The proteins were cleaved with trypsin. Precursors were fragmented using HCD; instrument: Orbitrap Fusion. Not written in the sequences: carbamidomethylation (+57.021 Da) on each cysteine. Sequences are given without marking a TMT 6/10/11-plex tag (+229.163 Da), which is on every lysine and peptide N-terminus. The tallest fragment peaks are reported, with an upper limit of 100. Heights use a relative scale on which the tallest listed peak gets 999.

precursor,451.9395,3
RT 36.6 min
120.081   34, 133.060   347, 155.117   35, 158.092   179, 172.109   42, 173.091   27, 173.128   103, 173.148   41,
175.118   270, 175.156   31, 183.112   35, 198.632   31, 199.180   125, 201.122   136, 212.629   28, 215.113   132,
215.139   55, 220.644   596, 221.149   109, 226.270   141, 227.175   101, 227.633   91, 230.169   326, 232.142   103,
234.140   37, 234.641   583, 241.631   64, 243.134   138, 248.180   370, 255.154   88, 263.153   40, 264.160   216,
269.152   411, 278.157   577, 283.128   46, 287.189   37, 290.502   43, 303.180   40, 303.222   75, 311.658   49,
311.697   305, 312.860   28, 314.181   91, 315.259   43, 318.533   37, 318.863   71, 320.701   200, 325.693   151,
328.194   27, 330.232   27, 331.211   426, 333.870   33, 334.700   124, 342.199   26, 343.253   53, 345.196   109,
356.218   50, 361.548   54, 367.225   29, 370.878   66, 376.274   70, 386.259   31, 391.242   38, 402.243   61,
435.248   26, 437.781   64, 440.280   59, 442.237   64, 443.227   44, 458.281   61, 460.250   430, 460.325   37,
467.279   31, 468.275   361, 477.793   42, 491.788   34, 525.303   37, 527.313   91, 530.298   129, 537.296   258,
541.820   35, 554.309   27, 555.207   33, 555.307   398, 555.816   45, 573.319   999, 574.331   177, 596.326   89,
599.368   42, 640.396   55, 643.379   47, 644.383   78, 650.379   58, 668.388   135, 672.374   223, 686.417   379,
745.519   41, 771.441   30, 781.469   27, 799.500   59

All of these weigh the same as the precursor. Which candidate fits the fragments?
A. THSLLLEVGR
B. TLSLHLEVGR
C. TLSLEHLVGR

THSLLLEVGR, labeled A. Series b and y, matched ions: 14 for A, 6 for B and 3 for C.

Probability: 99%
Annotated peaks:
234.641 → b2++
278.157 → b3++
460.250 → y4
331.211 → y3
269.152 → b3-H2O++
555.307 → b3
686.417 → y6
468.275 → b2
230.169 → tag ion
175.118 → y1
537.296 → b3-H2O
158.092 → y1-NH3
325.693 → b4-H2O++
243.134 → int(LE)
201.122 → int(SL)
668.388 → b4
215.113 → y2-NH3
199.180 → int(LL-CO)
334.700 → b4++
232.142 → y2
173.128 → int(SL-CO)
227.175 → int(LL)
314.181 → y3-NH3
527.313 → a3
303.222 → a1
442.237 → y4-H2O
440.280 → a2
799.500 → y7
650.379 → b4-H2O
640.396 → a4
215.139 → int(LE-CO)
356.218 → int(LLE)
443.227 → y4-NH3
391.242 → b5++
183.112 → int(SL-H2O)
781.469 → b5
342.199 → int(LEV)